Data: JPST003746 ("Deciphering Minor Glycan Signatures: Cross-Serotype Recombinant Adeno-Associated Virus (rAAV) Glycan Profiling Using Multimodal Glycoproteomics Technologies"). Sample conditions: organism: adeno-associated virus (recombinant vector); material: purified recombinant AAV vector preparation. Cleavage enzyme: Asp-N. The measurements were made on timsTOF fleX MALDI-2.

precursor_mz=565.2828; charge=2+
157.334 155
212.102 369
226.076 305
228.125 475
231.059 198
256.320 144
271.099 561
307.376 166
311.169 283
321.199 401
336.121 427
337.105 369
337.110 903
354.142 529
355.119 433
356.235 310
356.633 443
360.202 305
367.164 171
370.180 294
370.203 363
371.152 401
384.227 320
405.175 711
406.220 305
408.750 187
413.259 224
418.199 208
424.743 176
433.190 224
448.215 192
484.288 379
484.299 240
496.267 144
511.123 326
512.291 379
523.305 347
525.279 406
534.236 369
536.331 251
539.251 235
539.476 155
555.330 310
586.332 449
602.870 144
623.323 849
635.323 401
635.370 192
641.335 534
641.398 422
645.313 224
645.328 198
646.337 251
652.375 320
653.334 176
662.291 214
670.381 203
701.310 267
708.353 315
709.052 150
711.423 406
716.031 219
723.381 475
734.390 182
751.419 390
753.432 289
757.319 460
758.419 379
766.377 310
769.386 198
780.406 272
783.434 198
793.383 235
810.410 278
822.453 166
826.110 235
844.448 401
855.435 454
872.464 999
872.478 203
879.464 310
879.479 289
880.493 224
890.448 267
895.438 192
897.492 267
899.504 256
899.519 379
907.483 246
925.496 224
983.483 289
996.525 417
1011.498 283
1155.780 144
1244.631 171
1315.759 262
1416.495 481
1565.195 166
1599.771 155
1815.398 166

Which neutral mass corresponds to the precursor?
Mass (neutral) 1128.551 Da, computed as (m/z − 1.00728) × 2.

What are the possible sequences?
EQNLRQGVDA (99%)

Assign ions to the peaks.
645.33 (y6), 758.42 (y7 +L), 872.46 (y8 +N), 641.34 (b5), 769.39 (b6 +Q), 925.50 (b8 +GV), 855.44 (y8-17), 983.48 (y9-17), 354.14 (b3-18), 355.12 (b3-17), 623.32 (b5-18), 907.48 (b8-18), 897.49 (a8)

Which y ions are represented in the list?
y6, y7 and y8.

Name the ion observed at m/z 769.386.
Ion: b6. m/z: 769.386. Corresponds to the first 6 residues (EQNLRQ), charge 1+.

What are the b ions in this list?
b5, b6 and b8.

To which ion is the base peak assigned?
m/z: 872.464 | Ion: y8 | Description: the last 8 residues (NLRQGVDA), charge 1+